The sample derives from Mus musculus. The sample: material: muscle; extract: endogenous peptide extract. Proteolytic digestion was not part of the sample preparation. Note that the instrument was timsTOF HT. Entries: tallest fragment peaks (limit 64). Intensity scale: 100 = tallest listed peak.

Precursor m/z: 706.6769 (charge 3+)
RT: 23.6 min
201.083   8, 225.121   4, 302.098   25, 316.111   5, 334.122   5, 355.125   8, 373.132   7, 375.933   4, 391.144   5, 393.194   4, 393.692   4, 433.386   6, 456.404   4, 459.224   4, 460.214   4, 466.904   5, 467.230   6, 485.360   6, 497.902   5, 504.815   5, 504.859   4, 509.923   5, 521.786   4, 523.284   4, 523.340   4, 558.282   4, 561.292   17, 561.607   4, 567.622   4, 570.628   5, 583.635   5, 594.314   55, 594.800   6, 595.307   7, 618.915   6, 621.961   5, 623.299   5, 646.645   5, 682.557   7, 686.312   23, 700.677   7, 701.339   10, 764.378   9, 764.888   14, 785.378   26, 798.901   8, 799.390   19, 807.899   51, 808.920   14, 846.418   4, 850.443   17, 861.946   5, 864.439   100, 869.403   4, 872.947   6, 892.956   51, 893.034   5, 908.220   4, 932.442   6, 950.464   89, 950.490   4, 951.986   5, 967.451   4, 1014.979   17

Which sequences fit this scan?
  RSSEPEVFVRPQDSIGDEA (prob. 0.99)

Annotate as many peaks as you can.
- y3 +DEA, 334.122
- y4 +G, 391.144
- b4, 460.214
- b6 +PE, 686.312
- b7 +V, 785.378
- b7 2+, 393.194
- b8 +F, 932.442
- b10 2+ +VR, 594.314
- b13 2+ +PQD, 764.378
- b14 2+ +S, 807.899
- b15 2+ +I, 864.439
- b16 2+ +G, 892.956
- b17 2+ +D, 950.464
- b18 2+ +E, 1014.979
- y3-H2O, 316.111
- y4-H2O, 373.132
- b14-H2O 2+, 798.901
- b14-NH3 2+, 799.390
- prec-H2O 3+, 700.677
- int(GDE), 302.098

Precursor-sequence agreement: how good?
Theoretical m/z = 706.6748, thus error = +3.0 ppm.